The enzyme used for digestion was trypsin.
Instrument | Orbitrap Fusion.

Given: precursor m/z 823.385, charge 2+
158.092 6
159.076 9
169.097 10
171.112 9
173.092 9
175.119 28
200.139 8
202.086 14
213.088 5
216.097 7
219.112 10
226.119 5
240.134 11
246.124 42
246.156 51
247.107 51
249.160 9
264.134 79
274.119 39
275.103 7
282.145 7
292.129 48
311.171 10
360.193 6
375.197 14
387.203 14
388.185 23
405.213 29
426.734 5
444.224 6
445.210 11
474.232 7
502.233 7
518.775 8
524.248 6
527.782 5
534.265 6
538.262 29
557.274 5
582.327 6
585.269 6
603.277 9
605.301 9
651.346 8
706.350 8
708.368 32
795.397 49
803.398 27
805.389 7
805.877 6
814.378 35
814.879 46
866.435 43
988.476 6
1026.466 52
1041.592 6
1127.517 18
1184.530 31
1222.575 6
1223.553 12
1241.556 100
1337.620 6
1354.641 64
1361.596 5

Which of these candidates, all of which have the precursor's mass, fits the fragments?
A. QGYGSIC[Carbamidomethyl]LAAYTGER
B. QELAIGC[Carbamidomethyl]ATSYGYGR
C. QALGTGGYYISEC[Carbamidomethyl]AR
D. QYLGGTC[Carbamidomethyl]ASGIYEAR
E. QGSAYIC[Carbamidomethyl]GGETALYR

Pick D, QYLGGTC[Carbamidomethyl]ASGIYEAR. Matching the b and y ions to the spectrum gives 2 for A, 1 for B, 2 for C, 15 for D and 4 for E.

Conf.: 99%
Peaks accounted for:
- 158.092: y(1)-17
- 159.076: internal GT
- 171.112: internal LG
- 175.119: y(1)
- 216.097: internal GGT
- 246.156: y(2)
- 264.134: a(2)
- 274.119: b(2)-18
- 275.103: b(2)-17
- 292.129: b(2)
- 375.197: y(3)
- 387.203: b(3)-18
- 388.185: b(3)-17
- 405.213: b(3)
- 444.224: b(4)-18
- 445.210: b(4)-17
- 502.233: b(5)-17
- 538.262: y(4)
- 603.277: b(6)-17
- 651.346: y(5)
- 708.368: y(6)
- 795.397: y(7)
- 814.378: parent-18^2+
- 814.879: parent-17^2+
- 866.435: y(8)
- 1026.466: y(9)
- 1127.517: y(10)
- 1184.530: y(11)
- 1223.553: y(12)-18
- 1241.556: y(12)
- 1337.620: y(13)-17
- 1354.641: y(13)